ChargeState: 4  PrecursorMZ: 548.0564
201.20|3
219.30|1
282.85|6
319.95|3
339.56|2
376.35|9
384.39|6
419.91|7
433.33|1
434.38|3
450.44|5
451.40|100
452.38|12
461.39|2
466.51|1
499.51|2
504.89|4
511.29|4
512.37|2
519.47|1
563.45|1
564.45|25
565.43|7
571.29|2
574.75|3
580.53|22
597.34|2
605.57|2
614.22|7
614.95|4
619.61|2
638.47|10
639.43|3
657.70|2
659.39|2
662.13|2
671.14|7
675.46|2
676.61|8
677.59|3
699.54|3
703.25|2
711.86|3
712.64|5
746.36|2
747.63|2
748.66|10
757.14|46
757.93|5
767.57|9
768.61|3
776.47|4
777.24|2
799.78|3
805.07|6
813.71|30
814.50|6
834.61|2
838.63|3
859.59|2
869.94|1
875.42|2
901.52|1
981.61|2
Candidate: (+304.21)-AYVEANQM(+15.99)LGDLIK(+304.21) [0.99]
Mods: an iTRAQ 8-plex tag on the N-terminus, oxidation on M8 and an iTRAQ 8-plex tag on K14
Precursor mass error: -2.7 ppm
Backbone bonds with an ion: 9 of 13
Residues the ladder does not order: Y2-V3, Q7-G10
Marked peaks:
mz,ion
451.40,y1
757.14,b11^2
813.71,b12^2
564.45,y2
452.38,y1+i
638.47,b3
376.35,b1
767.57,b4
676.61,y9^2
565.43,y2+i
282.85,y2^2
511.29,a2
776.47,y11^2
768.61,b4+i
838.63,b5
639.43,b3+i
699.54,b10^2
434.38,y1-NH3
619.61,y8^2

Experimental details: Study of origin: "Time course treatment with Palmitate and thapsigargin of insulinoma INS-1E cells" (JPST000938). The specimen is from Rattus rattus. Sample conditions: material: INS-1E insulinoma cells; strain: INS-1E. The protease used was trypsin. How were the spectra acquired? On LTQ Orbitrap Velos, using CID. Low-resolution MS/MS; allow 0.5 m/z on fragment masses.